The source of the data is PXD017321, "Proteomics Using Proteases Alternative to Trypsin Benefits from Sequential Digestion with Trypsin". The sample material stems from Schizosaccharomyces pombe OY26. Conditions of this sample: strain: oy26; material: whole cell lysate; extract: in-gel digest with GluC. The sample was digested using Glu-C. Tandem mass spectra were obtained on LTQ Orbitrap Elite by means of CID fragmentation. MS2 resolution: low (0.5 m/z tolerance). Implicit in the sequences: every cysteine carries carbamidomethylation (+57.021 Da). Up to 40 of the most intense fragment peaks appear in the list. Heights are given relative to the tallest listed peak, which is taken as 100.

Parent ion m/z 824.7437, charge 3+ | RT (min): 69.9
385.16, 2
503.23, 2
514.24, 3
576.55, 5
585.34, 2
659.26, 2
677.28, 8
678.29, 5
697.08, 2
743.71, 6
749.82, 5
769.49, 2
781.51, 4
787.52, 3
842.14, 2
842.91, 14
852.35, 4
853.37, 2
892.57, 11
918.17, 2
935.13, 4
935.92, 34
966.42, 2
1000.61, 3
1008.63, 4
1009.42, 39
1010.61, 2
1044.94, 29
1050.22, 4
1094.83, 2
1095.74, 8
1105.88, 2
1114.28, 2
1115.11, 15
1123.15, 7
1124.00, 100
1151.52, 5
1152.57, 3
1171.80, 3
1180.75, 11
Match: ILGTAFSVGCTVDGKNPHDVQKE
Conf.: 0.90
Calculated monoisotopic mass: 2471.2115 Da; Matched intensity: 62%; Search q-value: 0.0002; Neutral mass: 2471.209 Da
Peak assignments:
ion	m/z
y4	503.23
y7 +PHD	852.35
y8 +N	966.42
y10 +GK	1151.52
y17++	935.92
y18++ +F	1009.42
y19++ +A	1044.94
y21++ +GT	1124.00
b4	385.16
b6-H2O	585.34
y7 iso1	853.37
y10 iso1	1152.57